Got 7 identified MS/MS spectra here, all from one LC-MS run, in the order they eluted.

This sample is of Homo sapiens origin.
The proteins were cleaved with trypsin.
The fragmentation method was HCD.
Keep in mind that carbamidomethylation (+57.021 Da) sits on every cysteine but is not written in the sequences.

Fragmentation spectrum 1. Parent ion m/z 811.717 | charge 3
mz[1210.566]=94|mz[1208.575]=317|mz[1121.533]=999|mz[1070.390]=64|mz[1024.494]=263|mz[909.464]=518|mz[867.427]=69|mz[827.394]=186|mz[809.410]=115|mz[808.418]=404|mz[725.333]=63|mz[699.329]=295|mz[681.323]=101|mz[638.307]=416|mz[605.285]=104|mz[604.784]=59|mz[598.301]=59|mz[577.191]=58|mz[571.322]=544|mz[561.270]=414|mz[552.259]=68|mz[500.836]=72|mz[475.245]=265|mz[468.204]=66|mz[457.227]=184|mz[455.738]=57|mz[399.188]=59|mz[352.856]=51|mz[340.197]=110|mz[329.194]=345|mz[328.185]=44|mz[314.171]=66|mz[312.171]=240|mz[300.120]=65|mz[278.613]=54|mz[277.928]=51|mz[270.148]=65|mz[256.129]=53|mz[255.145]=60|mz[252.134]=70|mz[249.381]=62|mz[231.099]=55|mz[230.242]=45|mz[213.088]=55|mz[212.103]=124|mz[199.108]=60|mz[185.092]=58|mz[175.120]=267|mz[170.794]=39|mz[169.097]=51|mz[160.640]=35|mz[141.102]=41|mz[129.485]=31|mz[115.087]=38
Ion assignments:
* 141.102 = int. AP-CO
* 169.097 = int. AP
* 175.120 = y1
* 185.092 = int. SP
* 199.108 = int. TP
* 212.103 = int. PN
* 213.088 = int. PD
* 231.099 = int. ET
* 252.134 = int. TPA-H2O
* 270.148 = int. TPA
* 300.120 = int. SPD
* 340.197 = int. PNK
* 399.188 = int. ETPA
* 475.245 = y3
* 561.270 = y9++
* 604.784 = y10++
* 638.307 = y4
* 808.418 = y6
* 827.394 = b8
* 909.464 = y7
* 1024.494 = y8
* 1121.533 = y9
* 1208.575 = y10
Possible peptides:
- GAPNKEETPATESPDTGLYYHR | strong
Observed mass: 2432.129 Da | Order not fixed by the main ion series: G1-T8, P9-E12, G17-L18, Y20-H21

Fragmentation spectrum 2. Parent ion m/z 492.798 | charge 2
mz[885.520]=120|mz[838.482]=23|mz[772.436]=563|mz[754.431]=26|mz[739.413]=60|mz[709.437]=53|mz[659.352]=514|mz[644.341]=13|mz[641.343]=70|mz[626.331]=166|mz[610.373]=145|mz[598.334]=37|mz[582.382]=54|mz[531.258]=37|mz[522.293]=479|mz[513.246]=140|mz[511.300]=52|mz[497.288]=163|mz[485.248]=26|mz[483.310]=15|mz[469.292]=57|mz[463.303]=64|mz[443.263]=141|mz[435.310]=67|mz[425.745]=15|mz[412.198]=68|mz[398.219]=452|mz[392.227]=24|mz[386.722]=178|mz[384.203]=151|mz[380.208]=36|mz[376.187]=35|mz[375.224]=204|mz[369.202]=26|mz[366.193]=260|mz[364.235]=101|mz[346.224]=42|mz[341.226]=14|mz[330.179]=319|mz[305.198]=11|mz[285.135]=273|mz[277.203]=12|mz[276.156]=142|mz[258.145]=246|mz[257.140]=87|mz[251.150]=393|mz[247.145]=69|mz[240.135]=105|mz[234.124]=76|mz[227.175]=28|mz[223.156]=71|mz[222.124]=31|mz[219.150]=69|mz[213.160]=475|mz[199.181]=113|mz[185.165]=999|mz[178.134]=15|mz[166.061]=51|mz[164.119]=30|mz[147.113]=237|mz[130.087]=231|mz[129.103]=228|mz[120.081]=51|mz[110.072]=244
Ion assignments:
* 110.072 = imm. H
* 120.081 = imm. F
* 129.103 = y1-H2O
* 130.087 = y1-NH3
* 147.113 = y1
* 185.165 = a2
* 199.181 = int. LL-CO
* 213.160 = b2
* 219.150 = int. FV-CO
* 223.156 = int. LH-CO
* 227.175 = int. LL
* 247.145 = int. FV
* 251.150 = int. LH
* 257.140 = int. HF-CO
* 258.145 = y2-H2O
* 276.156 = y2
* 285.135 = int. HF
* 330.179 = y5++
* 364.235 = int. LLH
* 375.224 = y3
* 376.187 = int. FVQ[Deamidated]
* 384.203 = int. HFV
* 386.722 = y6++
* 398.219 = int. LHF
* 435.310 = a4
* 443.263 = y7++
* 463.303 = b4
* 497.288 = int. LHFV
* 511.300 = int. LLHF
* 513.246 = int. HFVQ[Deamidated]
* 522.293 = y4
* 610.373 = b5
* 659.352 = y5
* 709.437 = b6
* 772.436 = y6
* 838.482 = b7
* 885.520 = y7
Possible peptides:
- VLLHFVQ[Deamidated]K | very strong
Observed mass: 983.581 Da | Order not fixed by the main ion series: none

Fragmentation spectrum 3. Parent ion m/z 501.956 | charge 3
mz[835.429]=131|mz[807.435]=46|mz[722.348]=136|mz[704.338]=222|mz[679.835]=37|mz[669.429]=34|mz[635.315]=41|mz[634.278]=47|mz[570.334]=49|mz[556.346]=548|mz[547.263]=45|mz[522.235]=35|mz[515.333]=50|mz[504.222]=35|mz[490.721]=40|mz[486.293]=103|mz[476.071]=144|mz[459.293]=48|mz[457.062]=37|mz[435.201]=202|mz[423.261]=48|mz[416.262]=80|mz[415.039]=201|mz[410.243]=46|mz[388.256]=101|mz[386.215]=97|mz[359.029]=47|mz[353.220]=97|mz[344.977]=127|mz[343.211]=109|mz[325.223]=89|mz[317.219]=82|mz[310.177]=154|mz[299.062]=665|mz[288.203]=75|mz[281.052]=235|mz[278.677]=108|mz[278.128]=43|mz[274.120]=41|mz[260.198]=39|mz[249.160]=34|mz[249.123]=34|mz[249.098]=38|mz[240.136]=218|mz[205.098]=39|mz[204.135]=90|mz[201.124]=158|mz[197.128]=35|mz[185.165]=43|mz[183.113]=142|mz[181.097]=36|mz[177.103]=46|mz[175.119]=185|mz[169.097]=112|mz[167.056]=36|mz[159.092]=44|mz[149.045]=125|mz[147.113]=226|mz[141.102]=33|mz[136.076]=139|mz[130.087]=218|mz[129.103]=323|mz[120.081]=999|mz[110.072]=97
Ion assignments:
* 129.103 = y1-H2O
* 130.087 = y1-NH3
* 136.076 = imm. Y
* 147.113 = y1
* 204.135 = y2
* 240.136 = int. PAA
* 278.677 = y6++
* 317.219 = y3
* 353.220 = int. LPAA
* 388.256 = y4
* 410.243 = int. PAALG
* 435.201 = b3
* 459.293 = y5
* 504.222 = b4-H2O
* 522.235 = b4
* 556.346 = y6
* 635.315 = b5
* 669.429 = y7
* 704.338 = b6-H2O
* 722.348 = b6
* 807.435 = a7
* 835.429 = b7
Possible peptides:
- RYN[Deamidated]SLSILPAALGK | very strong
Observed mass: 1502.846 Da | Order not fixed by the main ion series: R1-N3

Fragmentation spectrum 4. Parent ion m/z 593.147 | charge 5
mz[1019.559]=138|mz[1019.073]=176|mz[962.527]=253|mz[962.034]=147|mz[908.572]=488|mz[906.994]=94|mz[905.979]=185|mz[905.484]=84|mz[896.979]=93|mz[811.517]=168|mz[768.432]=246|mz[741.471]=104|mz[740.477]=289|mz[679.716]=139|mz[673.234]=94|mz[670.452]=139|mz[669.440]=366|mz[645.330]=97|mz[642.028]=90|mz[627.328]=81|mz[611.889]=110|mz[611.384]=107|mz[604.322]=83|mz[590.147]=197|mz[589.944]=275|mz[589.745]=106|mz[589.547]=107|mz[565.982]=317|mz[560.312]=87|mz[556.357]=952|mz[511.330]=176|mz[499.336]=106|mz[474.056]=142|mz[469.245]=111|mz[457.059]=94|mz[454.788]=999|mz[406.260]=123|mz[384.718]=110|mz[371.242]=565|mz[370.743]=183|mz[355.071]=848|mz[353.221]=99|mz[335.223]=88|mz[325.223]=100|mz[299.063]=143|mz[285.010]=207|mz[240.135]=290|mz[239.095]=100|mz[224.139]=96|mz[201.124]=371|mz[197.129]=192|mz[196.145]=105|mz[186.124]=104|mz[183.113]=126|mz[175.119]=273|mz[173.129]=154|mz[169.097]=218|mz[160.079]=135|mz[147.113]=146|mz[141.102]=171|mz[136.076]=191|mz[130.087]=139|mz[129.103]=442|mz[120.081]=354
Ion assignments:
* 120.081 = imm. F
* 136.076 = imm. Y
* 141.102 = int. PA-CO
* 169.097 = int. PA
* 173.129 = int. SL-CO
* 175.119 = y1
* 183.113 = int. SL-H2O
* 186.124 = y3++
* 197.129 = int. PV
* 201.124 = int. SL
* 224.139 = b2-H2O
* 240.135 = int. PAA
* 325.223 = int. KPV
* 335.223 = y6++
* 353.221 = int. LPAA
* 370.743 = y7++
* 371.242 = y3
* 406.260 = y8++
* 454.788 = y9++
* 499.336 = y4
* 511.330 = y10++
* 556.357 = y5
* 589.547 = precursor-H2O^5
* 589.745 = precursor-NH3^5
* 589.944 = precursor-NH3^5 isotope
* 590.147 = precursor-NH3^5 2nd isotope
* 611.384 = y12++
* 611.889 = y12++ isotope
* 645.330 = b5-NH3
* 669.440 = y6
* 740.477 = y7
* 811.517 = y8
* 905.484 = b15-H2O++
* 905.979 = b15-NH3++
* 908.572 = y9
* 962.034 = b16-H2O++
* 962.527 = b16-NH3++
* 1019.073 = b17-NH3++
Possible peptides:
- QLYKELGFKRYNSLSILPAALGKPVR | strong
Observed mass: 2960.699 Da | Order not fixed by the main ion series: Q1-L14, S15-I16, P24-V25

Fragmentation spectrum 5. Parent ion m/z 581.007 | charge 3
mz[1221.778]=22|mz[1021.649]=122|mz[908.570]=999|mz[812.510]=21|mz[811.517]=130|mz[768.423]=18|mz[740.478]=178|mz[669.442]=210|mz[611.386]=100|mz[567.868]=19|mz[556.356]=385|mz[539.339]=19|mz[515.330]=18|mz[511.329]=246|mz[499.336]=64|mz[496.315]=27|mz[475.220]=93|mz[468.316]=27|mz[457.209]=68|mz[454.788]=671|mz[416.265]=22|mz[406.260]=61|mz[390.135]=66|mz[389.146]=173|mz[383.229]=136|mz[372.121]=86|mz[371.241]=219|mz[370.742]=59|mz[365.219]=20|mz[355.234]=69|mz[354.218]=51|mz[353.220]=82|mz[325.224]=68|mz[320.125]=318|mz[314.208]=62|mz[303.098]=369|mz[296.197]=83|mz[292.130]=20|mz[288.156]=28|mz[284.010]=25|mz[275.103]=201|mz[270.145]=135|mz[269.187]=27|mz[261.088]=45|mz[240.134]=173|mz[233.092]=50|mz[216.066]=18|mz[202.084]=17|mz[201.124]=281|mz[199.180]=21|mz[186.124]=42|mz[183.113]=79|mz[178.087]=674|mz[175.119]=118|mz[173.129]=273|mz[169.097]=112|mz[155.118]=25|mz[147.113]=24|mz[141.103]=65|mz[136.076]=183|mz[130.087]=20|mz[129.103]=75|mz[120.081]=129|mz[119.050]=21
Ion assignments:
* 136.076 = imm. Y
* 141.103 = int. PA-CO
* 169.097 = int. PA
* 173.129 = int. SL-CO
* 175.119 = y1
* 178.087 = a1
* 183.113 = int. SL-H2O
* 186.124 = y3++
* 201.124 = int. SL
* 202.084 = int. NS
* 240.134 = int. PAA
* 270.145 = int. SLS-H2O
* 288.156 = int. SLS
* 292.130 = a2
* 296.197 = int. LSI-H2O
* 303.098 = b2-NH3
* 314.208 = int. LSI
* 320.125 = b2
* 325.224 = int. KPV
* 353.220 = int. LPAA
* 354.218 = y3-NH3
* 370.742 = y7++
* 371.241 = y3
* 389.146 = b3-H2O
* 390.135 = b3-NH3
* 406.260 = y8++
* 454.788 = y9++
* 499.336 = y4
* 511.329 = y10++
* 556.356 = y5
* 567.868 = y11++
* 611.386 = y12++
* 669.442 = y6
* 740.478 = y7
* 811.517 = y8
* 908.570 = y9
* 1021.649 = y10
* 1221.778 = y12
Possible peptides:
- [Acetyl]-YNSLSILPAALGKPVR | very strong
Observed mass: 1739.999 Da | Order not fixed by the main ion series: Y1-N2, S3-L4, P14-V15

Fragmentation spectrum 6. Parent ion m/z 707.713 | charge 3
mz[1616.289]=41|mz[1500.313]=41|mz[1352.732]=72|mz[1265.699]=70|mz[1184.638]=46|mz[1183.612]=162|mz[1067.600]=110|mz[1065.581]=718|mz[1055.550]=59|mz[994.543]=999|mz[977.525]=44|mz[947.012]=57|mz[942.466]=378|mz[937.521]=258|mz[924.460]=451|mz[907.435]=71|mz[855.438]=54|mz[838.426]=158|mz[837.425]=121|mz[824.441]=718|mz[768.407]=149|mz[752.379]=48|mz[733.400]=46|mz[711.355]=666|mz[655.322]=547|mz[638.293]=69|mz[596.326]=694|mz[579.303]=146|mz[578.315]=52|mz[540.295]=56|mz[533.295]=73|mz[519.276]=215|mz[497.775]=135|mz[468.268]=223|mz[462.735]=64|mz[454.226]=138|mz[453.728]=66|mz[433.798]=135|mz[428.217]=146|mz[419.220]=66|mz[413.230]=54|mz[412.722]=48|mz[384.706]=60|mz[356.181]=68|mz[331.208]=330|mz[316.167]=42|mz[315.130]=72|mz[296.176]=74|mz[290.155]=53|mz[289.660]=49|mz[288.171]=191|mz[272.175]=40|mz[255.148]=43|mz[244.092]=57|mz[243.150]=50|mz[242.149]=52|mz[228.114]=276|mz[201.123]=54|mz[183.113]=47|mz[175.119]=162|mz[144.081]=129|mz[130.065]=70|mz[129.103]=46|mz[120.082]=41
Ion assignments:
* 175.119 = y1
* 183.113 = int. LS-H2O
* 201.123 = int. LS
* 242.149 = int. LAG
* 244.092 = int. QD
* 290.155 = y5-NH3++
* 315.130 = int. AQD
* 331.208 = y3
* 356.181 = y6++
* 412.722 = y7++
* 428.217 = int. IAQD
* 468.268 = y4
* 497.775 = y9++
* 533.295 = y10++
* 579.303 = y5-NH3
* 596.326 = y5
* 638.293 = b5-H2O
* 711.355 = y6
* 824.441 = y7
* 924.460 = b17++
* 937.521 = y8
* 947.012 = y18++
* 977.525 = y9-NH3
* 994.543 = y9
* 1065.581 = y10
* 1265.699 = y12
* 1352.732 = y13
Possible peptides:
- [Acetyl]-WIAQDLSSLAGLLDQHGVR | strong
Observed mass: 2120.117 Da | Order not fixed by the main ion series: I2-L6, S8-L9

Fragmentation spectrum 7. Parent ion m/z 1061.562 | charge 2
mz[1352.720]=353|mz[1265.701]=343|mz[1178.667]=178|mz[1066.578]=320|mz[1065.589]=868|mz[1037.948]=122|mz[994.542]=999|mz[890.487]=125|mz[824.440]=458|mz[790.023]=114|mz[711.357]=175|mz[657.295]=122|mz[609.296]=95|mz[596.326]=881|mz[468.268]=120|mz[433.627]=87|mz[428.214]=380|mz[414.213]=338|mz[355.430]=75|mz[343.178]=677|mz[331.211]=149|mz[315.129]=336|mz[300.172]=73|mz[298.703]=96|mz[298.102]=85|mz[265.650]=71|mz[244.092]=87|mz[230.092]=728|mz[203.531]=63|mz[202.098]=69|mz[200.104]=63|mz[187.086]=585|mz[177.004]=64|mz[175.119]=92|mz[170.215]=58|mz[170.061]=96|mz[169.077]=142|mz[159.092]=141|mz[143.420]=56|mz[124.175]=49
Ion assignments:
* 159.092 = imm. W
* 175.119 = y1
* 200.104 = int. AQ
* 202.098 = a1
* 230.092 = b1
* 244.092 = int. QD
* 315.129 = int. AQD
* 331.211 = y3
* 343.178 = b2
* 414.213 = b3
* 428.214 = int. IAQD
* 468.268 = y4
* 596.326 = y5
* 657.295 = b5
* 711.357 = y6
* 824.440 = y7
* 890.487 = y17++
* 994.542 = y9
* 1065.589 = y10
* 1178.667 = y11
* 1265.701 = y12
* 1352.720 = y13
Possible peptides:
- [Carbamyl]-WIAQDLSSLAGLLDQHGVR | very strong
Observed mass: 2121.109 Da | Order not fixed by the main ion series: Q4-D5, G11-L12, G17-V18